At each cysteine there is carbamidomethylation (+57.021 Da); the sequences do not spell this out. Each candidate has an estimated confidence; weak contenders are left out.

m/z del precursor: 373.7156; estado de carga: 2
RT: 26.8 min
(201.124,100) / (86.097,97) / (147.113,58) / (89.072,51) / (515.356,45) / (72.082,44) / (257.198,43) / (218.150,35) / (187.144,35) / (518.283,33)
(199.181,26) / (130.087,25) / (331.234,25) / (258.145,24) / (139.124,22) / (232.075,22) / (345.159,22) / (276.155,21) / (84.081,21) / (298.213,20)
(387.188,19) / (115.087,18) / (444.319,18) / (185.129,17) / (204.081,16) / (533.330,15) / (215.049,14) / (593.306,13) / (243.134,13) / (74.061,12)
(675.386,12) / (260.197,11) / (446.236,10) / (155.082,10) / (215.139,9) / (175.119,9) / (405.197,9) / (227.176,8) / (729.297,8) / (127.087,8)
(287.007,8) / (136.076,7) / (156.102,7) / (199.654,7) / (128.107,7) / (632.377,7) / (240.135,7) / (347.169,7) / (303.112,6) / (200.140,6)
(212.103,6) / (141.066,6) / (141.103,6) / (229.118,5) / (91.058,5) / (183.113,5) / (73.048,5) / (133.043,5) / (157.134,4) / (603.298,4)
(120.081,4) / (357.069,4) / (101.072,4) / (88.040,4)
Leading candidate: ACALLAK (prob. 99%)
Chemical formula: C32H59N9O9S | Bond coverage: 6 of 6 | From protein: HEAT repeat domain-containing protein (FUT82_09015, A0A0B7GSG4) | Protein positions: 121-127 | Stretches of unproven order: none
Assignments: Imm-K-NH3 (84.08), Imm-L/I (86.10), y1-NH3 (130.09), Imm-C(cam) (133.04), y1 (147.11), y2-H2O (200.14), y2-NH3 (201.12), a2 (204.08), y2 (218.15), b2 (232.08), int. ALL (298.21), b3 (303.11), y3 (331.23), int. CAL (345.16), y4 (444.32), y5 (515.36), y6 (675.39)

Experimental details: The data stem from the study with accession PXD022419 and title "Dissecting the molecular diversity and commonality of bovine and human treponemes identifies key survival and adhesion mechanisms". The sample: organism: Treponema phagedenis; material: cell pellet. The peptides result from digestion with trypsin. Measured on Q Exactive.